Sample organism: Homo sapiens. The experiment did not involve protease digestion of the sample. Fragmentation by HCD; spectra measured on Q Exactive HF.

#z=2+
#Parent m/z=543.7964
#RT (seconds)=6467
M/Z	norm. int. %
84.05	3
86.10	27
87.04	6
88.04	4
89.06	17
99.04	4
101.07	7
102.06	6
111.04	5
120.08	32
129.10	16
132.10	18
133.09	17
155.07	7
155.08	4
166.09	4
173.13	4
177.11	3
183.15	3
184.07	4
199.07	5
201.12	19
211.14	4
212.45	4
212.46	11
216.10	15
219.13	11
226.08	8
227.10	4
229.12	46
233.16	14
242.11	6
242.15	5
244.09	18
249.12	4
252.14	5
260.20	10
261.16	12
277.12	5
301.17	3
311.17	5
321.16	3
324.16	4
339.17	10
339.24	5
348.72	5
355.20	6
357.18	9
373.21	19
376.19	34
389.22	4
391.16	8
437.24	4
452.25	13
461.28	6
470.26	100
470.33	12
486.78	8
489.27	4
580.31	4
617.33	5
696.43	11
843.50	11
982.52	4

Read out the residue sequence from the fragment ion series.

For the precursor at m/z 543.7964 in charge state 2+, the neutral mass is 1085.578 Da.

y ladder from the C-terminus, baseline water + proton = 19.018:
y1 132.10: +113.08 = L/I
y2 219.13: +87.03 = S
y4 373.21: +154.08 = possibly G + P
y5 470.26: +97.05 = P
From the end of the y ladder to the whole peptide (MH+): 616.33 = residues left unassigned

b ions: N-terminus first, starting mass one proton (1.007):
b2 229.12: +228.11 = possibly D + L/I, or E + V, or M + P
b3 376.19: +147.07 = F
b4 489.27: +113.08 = L/I
b5 617.33: +128.06 = Q

From these steps alone: <228.11>FLQP<154.08>SL. L stands for leucine or isoleucine, which have the same mass.

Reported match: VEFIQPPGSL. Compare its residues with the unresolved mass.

228.11 Da is VE, whose residues add up to 228.111.
154.08 Da is PG, whose residues add up to 154.074.
Its calculated mass is 1085.576 Da, and the precursor gives 1085.578.

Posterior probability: 99%
Identified fragments: 470.26 is y5; 229.12 is b2; 376.19 is b3; 120.08 is imm. F; 86.10 is imm. L/I; 373.21 is y4; 201.12 is a2; 132.10 is y1; 233.16 is internal-FI-CO; 452.25 is y5-H2O; 261.16 is internal-FI; 219.13 is y2; 339.17 is internal-PPGS; 101.07 is imm. Q; 461.28 is a4; 102.06 is imm. E; 355.20 is y4-H2O; 242.11 is internal-PGS; 252.14 is internal-PPG; 242.15 is internal-IQ; 617.33 is b5; 277.12 is internal-EF; 389.22 is internal-FIQ; 489.27 is b4; 155.08 is internal-PG; 249.12 is internal-EF-CO; 580.31 is y6-H2O; 84.05 is imm. E-H2O